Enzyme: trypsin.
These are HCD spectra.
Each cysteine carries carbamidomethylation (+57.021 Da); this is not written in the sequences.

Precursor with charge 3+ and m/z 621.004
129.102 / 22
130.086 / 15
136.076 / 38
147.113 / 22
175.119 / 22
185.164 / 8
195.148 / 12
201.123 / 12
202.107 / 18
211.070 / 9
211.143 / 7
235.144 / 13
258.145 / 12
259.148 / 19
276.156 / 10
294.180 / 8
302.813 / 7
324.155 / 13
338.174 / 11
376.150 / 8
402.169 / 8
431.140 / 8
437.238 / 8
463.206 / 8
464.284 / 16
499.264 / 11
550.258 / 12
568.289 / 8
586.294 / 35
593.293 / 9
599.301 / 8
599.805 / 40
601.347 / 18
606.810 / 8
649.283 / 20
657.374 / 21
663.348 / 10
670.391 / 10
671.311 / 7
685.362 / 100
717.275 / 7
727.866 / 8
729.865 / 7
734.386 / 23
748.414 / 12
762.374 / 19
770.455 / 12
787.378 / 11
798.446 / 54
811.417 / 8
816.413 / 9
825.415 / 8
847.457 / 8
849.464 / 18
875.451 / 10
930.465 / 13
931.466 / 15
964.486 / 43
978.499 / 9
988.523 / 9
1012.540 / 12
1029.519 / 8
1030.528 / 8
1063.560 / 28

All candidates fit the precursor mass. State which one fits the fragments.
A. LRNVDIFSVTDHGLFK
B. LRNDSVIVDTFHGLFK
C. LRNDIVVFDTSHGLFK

LRNDSVIVDTFHGLFK, labeled B.

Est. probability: 99%
Assignments: 147.113 -> y1, 294.180 -> y2, 464.284 -> y4, 601.347 -> y5, 748.414 -> y6, 849.464 -> y7, 964.486 -> y8, 1063.560 -> y9, 499.264 -> b4, 586.294 -> b5, 685.362 -> b6, 798.446 -> b7, 1012.540 -> b9, 727.866 -> b13^2, 129.102 -> y1-18, 130.086 -> y1-17, 568.289 -> b5-18, 770.455 -> a7